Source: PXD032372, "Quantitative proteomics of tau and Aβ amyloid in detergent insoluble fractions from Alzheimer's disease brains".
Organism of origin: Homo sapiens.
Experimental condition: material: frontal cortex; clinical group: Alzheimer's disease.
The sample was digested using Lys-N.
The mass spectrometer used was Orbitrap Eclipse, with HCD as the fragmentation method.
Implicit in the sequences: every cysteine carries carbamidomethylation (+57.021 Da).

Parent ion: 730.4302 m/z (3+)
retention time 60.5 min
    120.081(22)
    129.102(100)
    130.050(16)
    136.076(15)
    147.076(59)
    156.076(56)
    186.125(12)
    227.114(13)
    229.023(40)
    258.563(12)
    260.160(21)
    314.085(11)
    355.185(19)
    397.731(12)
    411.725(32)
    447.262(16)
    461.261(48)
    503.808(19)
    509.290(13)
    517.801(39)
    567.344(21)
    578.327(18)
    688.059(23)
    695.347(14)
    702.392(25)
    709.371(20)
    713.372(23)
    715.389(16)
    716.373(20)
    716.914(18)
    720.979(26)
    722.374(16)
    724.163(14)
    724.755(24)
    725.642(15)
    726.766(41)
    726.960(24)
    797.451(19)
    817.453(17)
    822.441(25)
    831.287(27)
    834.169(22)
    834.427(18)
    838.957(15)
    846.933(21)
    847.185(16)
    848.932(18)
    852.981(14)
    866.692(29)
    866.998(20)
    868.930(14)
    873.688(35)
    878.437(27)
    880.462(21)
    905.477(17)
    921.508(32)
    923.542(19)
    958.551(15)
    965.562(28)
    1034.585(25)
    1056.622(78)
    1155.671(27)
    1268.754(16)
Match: KSQIHDIVLVGGSTRIPKIQ, near certain, 99%
Modified residues: none
Mass error: -0.2 ppm
Bonds covered: 10 of 19
Protein match: Heat shock cognate 71 kDa protein (HSPA8, P11142)
Identified fragments: 1056.622 (y10), 147.076 (y1), 461.261 (b8^2), 517.801 (b9^2), 411.725 (b7^2), 921.508 (b8), 965.562 (b18^2), 1155.671 (y11), 822.441 (b7), 1034.585 (b9), 724.755 (prec-NH3^3), 260.160 (y2), 567.344 (b10^2), 709.371 (b6), 866.998 (y16^2), 355.185 (b6^2), 923.542 (y17^2), 1268.754 (y12), 130.050 (y1-NH3), 852.981 (b16^2), 509.290 (b9-NH3^2)